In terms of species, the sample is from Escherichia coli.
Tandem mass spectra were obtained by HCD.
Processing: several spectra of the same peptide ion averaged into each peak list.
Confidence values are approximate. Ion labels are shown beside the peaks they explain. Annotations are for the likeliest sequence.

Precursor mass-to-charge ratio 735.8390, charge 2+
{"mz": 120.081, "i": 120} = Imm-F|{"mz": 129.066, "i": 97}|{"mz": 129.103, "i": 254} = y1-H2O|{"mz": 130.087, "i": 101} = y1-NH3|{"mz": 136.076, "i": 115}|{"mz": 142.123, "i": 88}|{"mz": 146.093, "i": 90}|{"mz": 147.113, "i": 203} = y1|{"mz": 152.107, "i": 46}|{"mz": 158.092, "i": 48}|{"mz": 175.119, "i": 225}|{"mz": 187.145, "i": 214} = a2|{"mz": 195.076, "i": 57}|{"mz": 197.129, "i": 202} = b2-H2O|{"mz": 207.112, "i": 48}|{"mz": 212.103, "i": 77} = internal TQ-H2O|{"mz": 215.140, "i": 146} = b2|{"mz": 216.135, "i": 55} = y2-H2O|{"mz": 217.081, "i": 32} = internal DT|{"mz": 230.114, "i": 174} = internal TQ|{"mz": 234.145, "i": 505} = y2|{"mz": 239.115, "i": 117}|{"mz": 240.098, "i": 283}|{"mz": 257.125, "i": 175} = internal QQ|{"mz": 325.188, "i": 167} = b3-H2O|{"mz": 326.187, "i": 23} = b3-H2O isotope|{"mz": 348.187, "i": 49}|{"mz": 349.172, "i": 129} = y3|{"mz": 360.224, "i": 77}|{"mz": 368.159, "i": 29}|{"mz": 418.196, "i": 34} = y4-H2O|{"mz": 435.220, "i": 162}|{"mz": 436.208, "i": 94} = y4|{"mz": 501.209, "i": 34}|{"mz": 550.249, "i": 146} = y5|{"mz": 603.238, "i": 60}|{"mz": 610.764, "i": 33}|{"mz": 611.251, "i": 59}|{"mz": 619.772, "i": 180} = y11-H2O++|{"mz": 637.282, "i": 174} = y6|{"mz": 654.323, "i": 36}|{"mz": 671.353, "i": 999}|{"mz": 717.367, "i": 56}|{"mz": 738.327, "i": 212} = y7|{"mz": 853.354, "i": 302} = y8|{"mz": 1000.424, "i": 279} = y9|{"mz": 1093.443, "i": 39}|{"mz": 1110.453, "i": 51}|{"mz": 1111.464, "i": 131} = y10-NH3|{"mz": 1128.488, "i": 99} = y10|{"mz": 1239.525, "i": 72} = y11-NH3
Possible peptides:
- LTQQFDTSNSN[Deamidated]SK (confidence 0.80)
- LTQQFDTSN[Deamidated]SNSK (confidence 0.15)
The doubt is over which residue is modified.